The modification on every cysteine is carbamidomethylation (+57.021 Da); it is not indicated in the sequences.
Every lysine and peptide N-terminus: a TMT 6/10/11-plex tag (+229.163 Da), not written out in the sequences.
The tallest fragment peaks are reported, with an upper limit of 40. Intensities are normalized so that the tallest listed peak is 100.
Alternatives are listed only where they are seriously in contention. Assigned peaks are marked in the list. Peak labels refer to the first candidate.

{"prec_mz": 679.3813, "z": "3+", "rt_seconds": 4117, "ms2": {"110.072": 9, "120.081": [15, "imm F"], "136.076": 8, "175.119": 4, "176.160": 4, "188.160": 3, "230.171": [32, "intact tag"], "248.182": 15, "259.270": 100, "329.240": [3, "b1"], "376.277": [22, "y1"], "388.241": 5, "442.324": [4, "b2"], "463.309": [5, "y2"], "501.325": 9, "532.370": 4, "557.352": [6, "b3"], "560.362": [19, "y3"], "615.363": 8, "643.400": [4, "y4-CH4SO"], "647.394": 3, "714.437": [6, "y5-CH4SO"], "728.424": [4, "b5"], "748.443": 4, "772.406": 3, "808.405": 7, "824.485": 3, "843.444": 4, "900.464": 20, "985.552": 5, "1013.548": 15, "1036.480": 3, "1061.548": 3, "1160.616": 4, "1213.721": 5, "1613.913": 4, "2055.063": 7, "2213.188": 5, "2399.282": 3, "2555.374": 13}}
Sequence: VIDGNNGLFVAM[Oxidation]PSK
Match probability: 99%
Modifications: oxidation on M12 | Intensity explained: 30% | Cleavages seen: 7 of 14 | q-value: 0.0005 | Protein: Putative septation protein SpoVG (spoVG, P28015) | Residues: 36-50 | Protein's organism: Bacillus subtilis | Observed mass: 2035.122 Da

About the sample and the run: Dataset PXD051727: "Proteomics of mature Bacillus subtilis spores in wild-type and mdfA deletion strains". The sample material stems from Bacillus subtilis PY79. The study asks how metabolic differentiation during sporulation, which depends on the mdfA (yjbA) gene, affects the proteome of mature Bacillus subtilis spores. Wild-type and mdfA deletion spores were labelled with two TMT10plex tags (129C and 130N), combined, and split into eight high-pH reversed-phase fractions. Digestion: trypsin. Tandem mass spectra were obtained on Orbitrap Fusion.